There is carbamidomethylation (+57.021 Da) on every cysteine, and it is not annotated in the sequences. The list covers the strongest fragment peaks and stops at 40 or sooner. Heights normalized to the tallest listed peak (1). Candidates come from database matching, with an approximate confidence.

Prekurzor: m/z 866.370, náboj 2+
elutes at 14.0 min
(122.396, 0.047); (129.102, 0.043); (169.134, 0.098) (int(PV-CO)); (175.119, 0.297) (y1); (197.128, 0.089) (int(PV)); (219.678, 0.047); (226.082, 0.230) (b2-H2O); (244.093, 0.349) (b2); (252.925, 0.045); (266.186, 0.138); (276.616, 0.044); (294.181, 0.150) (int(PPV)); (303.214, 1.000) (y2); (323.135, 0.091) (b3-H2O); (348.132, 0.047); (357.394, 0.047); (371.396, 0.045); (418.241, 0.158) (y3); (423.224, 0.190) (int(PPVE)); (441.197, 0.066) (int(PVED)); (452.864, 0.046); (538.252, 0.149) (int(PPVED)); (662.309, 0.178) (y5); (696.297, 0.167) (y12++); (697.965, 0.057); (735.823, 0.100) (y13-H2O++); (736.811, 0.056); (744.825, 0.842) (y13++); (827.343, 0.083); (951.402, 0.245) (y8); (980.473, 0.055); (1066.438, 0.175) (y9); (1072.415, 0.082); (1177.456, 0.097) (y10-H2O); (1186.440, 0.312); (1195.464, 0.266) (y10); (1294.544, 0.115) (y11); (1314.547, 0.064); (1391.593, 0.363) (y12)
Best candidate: ENPPVEDSSDEDDKR, probability 99%
Chemical formula: C68H106N20O33; Intensity explained: 81%; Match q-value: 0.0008; Protein match: Dolichyl-diphosphooligosaccharide--protein glycosyltransferase subunit STT3B (STT3B, Q8TCJ2); Location: 491-505; Species: Homo sapiens; Precursor neutral mass: 1730.725 Da; Order taken from the database: E1-N2, S8-D10, E11-D12

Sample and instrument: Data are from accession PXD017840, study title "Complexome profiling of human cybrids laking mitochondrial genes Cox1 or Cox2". Organism: Homo sapiens. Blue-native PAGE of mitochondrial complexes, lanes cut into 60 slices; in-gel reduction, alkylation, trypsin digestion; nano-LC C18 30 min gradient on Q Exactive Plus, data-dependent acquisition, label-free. The enzyme used for digestion was trypsin. Tandem mass spectra were obtained by HCD.